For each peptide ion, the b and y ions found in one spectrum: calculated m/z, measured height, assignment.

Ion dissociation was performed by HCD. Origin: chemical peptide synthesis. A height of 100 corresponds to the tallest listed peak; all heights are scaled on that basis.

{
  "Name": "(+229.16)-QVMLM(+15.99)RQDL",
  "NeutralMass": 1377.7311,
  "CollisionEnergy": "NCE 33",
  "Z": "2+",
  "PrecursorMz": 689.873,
  "ions": [[132.102,7,"y1"],[247.129,12,"y2"],[358.229,100,"b1"],[375.187,8,"y3"],[457.297,56,"b2"],[502.783,27,"b6 2+"],[531.289,14,"y4"],[566.812,12,"b7 2+"],[588.338,58,"b3"],[624.326,95,"b8 2+"],[678.324,5,"y5"],[701.422,63,"b4"],[791.408,5,"y6"],[848.457,14,"b5"],[922.448,7,"y7"],[1021.517,12,"y8"],[1132.617,3,"b7"]]
}

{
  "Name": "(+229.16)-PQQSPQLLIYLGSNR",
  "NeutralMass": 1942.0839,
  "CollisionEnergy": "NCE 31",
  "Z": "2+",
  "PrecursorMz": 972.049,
  "ions": [[175.119,25,"y1"],[455.282,25,"b2"],[583.340,50,"b3"],[670.372,100,"b4"],[709.363,50,"y6"],[1008.568,25,"b7"],[1121.652,50,"b8"],[1234.736,75,"b9"],[1273.726,100,"y11"],[1360.758,100,"y12"],[1397.799,50,"b10"],[1488.817,25,"y13"]]
}

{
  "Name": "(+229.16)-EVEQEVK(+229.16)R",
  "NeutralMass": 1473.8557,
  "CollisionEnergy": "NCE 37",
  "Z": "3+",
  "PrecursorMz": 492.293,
  "ions": [[175.119,100,"y1"],[316.226,36,"y3 2+"],[380.748,8,"y4 2+"],[444.777,52,"y5 2+"],[458.281,56,"b2"],[558.832,41,"y7 2+"],[587.324,76,"b3"],[650.879,53,"b7 2+"],[715.382,28,"b4"],[844.425,41,"b5"],[943.493,11,"b6"]]
}

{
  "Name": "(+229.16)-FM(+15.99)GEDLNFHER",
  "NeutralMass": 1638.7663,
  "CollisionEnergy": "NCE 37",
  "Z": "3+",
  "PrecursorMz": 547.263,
  "ions": [[175.119,53,"y1"],[221.114,25,"y3 2+"],[294.648,18,"y4 2+"],[304.162,41,"y2"],[351.670,11,"y5 2+"],[377.239,41,"b1"],[408.212,8,"y6 2+"],[441.220,72,"y3"],[465.725,4,"y7 2+"],[524.274,34,"b2"],[581.295,38,"b3"],[588.289,79,"y4"],[702.332,100,"y5"],[710.338,19,"b4"],[815.416,16,"y6"],[825.365,96,"b5"],[930.443,22,"y7"],[938.449,13,"b6"],[1052.492,11,"b7"],[1116.507,4,"y9"],[1199.560,4,"b8"]]
}

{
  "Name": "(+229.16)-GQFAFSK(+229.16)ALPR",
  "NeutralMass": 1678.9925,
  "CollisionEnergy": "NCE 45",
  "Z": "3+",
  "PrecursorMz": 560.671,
  "ions": [[175.119,100,"y1"],[272.172,64,"y2"],[287.192,34,"b1"],[385.256,16,"y3"],[415.250,100,"b2"],[450.795,3,"y6 2+"],[456.293,22,"y4"],[524.329,8,"y7 2+"],[559.848,5,"y8 2+"],[562.319,76,"b3"],[612.861,61,"b7 2+"],[633.356,74,"b4"],[648.379,30,"b8 2+"],[697.411,5,"y10 2+"],[704.921,3,"b9 2+"],[780.424,24,"b5"],[867.456,16,"b6"],[900.583,9,"y6"],[1047.651,10,"y7"],[1118.688,11,"y8"],[1265.757,4,"y9"]]
}

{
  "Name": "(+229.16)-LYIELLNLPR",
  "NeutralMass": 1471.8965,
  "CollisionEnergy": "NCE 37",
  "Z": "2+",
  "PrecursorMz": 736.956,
  "ions": [[175.119,24,"y1"],[272.172,49,"y2"],[343.254,100,"b1"],[385.256,14,"y3"],[499.299,12,"y4"],[506.318,68,"b2"],[612.383,14,"y5"],[619.402,35,"b3"],[725.467,49,"y6"],[748.444,100,"b4"],[854.509,37,"y7"],[861.528,89,"b5"],[967.594,42,"y8"],[974.612,48,"b6"],[1088.655,55,"b7"],[1130.657,93,"y9"],[1201.739,14,"b8"]]
}

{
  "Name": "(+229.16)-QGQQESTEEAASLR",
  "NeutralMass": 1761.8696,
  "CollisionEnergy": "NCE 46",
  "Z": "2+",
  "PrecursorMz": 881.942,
  "ions": [[175.119,100,"y1"],[288.203,10,"y2"],[358.229,52,"b1"],[375.235,10,"y3"],[415.250,32,"b2"],[446.272,10,"y4"],[517.309,36,"y5"],[543.309,51,"b3"],[646.352,16,"y6"],[671.367,36,"b4"],[775.394,6,"y7"],[800.410,31,"b5"],[876.442,4,"y8"],[887.442,14,"b6"],[963.474,12,"y9"],[988.490,6,"b7"],[1092.517,4,"y10"],[1117.532,8,"b8"],[1220.575,2,"y11"],[1246.575,6,"b9"],[1317.612,2,"b10"],[1388.649,2,"b11"],[1405.655,3,"y13"]]
}

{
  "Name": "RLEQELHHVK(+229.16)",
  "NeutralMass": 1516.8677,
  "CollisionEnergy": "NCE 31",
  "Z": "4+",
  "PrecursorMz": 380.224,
  "ions": [[238.176,1,"y2 2+"],[270.192,85,"b2"],[288.187,6,"y5 3+"],[306.705,67,"y3 2+"],[375.235,62,"y4 2+"],[376.276,100,"y1"],[399.235,75,"b3"],[475.344,89,"y2"],[496.298,17,"y6 2+"],[527.294,28,"b4"],[612.403,77,"y3"],[656.336,13,"b5"],[749.462,4,"y4"],[906.479,6,"b7"]]
}

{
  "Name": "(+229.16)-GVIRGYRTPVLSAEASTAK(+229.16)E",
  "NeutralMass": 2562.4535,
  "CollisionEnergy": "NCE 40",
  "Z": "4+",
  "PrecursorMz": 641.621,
  "ions": [[148.060,6,"y1"],[287.192,1,"b1"],[328.226,9,"b4 2+"],[339.205,3,"y4 2+"],[344.549,3,"b7 3+"],[378.231,2,"b8 3+"],[386.260,11,"b2"],[438.269,2,"b6 2+"],[443.605,10,"b10 3+"],[481.300,11,"b11 3+"],[499.344,3,"b3"],[505.318,65,"y2"],[510.310,28,"b12 3+"],[516.319,4,"b7 2+"],[533.989,24,"b13 3+"],[576.355,70,"y3"],[577.003,100,"b14 3+"],[600.682,32,"b15 3+"],[615.369,3,"b9 2+"],[629.693,12,"b16 3+"],[663.376,2,"b17 3+"],[664.904,5,"b10 2+"],[677.403,35,"y4"],[687.055,1,"b18 3+"],[721.446,4,"b11 2+"],[764.435,35,"y5"],[764.962,9,"b12 2+"],[800.480,8,"b13 2+"],[835.472,16,"y6"],[865.002,25,"b14 2+"],[900.520,4,"b15 2+"],[944.036,2,"b16 2+"],[955.015,1,"y16 2+"],[964.515,4,"y7"],[994.560,1,"b17 2+"],[1030.078,2,"b18 2+"],[1035.552,1,"y8"],[1122.584,2,"y9"]]
}

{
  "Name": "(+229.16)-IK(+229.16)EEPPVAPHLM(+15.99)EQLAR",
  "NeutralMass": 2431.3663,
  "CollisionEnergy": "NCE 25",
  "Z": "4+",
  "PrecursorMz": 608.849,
  "ions": [[479.802,33,"b4 2+"],[519.645,33,"b10 3+"],[555.790,33,"y9 2+"],[626.389,33,"b7 2+"],[661.908,100,"b8 2+"]]
}

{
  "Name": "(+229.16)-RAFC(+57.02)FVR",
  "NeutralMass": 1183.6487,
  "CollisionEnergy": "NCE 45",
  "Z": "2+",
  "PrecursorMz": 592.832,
  "ions": [[175.119,100,"y1"],[274.187,5,"y2"],[382.707,12,"b4 2+"],[386.271,14,"b1"],[421.256,6,"y3"],[581.286,6,"y4"],[604.377,8,"b3"],[728.355,8,"y5"],[764.407,7,"b4"],[799.392,17,"y6"],[911.476,4,"b5"]]
}

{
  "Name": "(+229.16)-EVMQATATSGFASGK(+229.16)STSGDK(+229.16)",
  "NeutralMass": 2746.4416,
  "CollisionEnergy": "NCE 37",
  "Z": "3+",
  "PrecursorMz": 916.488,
  "ions": [[359.213,100,"b1"],[376.276,71,"y1"],[458.281,64,"b2"],[491.303,5,"y2"],[548.324,11,"y3"],[589.322,46,"b3"],[619.361,4,"y8 2+"],[635.356,12,"y4"],[662.877,4,"y9 2+"],[698.396,3,"y10 2+"],[717.380,48,"b4"],[736.404,11,"y5"],[771.930,4,"y11 2+"],[788.417,31,"b5"],[800.441,4,"y12 2+"],[823.436,17,"y6"],[889.465,17,"b6"],[894.481,3,"y14 2+"],[929.999,3,"y15 2+"],[960.502,9,"b7"],[1016.042,3,"y17 2+"],[1061.550,6,"b8"],[1186.594,3,"b20 2+"],[1205.603,5,"b10"],[1237.715,5,"y8"],[1324.747,8,"y9"],[1395.784,4,"y10"]]
}

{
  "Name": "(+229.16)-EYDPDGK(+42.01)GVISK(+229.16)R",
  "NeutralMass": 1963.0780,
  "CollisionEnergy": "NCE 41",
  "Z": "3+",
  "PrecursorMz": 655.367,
  "ions": [[175.119,29,"y1"],[359.213,34,"b1"],[366.750,2,"y4 2+"],[444.795,4,"y6 2+"],[522.276,15,"b2"],[529.848,5,"y7 2+"],[558.359,74,"y8 2+"],[615.872,5,"y9 2+"],[619.409,6,"y3"],[637.303,100,"b3"],[664.398,62,"y10 2+"],[732.493,10,"y4"],[803.444,3,"y12 2+"],[831.561,3,"y5"],[849.383,20,"b5"],[888.583,14,"y6"],[906.404,5,"b6"],[1076.510,3,"b7"],[1115.710,8,"y8"],[1133.531,7,"b8"],[1327.790,4,"y10"]]
}